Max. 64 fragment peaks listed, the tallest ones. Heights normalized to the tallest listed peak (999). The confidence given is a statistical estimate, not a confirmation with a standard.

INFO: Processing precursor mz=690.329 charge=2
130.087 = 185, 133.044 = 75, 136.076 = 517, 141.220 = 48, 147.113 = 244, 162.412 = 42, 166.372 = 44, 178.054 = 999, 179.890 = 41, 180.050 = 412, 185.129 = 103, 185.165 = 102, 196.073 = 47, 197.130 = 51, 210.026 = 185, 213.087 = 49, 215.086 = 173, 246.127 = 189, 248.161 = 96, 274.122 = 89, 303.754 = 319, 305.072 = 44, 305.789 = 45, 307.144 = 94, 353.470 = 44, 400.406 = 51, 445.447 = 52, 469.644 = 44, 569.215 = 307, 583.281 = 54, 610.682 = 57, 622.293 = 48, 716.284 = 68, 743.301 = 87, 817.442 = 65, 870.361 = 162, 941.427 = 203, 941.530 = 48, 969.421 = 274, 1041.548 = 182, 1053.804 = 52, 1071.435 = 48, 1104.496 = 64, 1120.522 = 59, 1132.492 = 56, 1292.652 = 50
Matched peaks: 136.076 = imm. Y, 569.215 = b(5), 969.421 = b(9), 147.113 = y(1), 941.427 = a(9), 130.087 = y(1)-NH3, 870.361 = b(8), 248.161 = y(2), 716.284 = b(6), 1104.496 = a(10), 1132.492 = b(10)
Call: C(+39.99)GRPDFPGVYTK (confidence 70%)

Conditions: Sampled organism(s): Equus caballus. The sample: material: dental pulp of cheek tooth; extract: guanidine hydrochloride extract. Proteolytic enzyme: trypsin. Spectra from Q Exactive HF.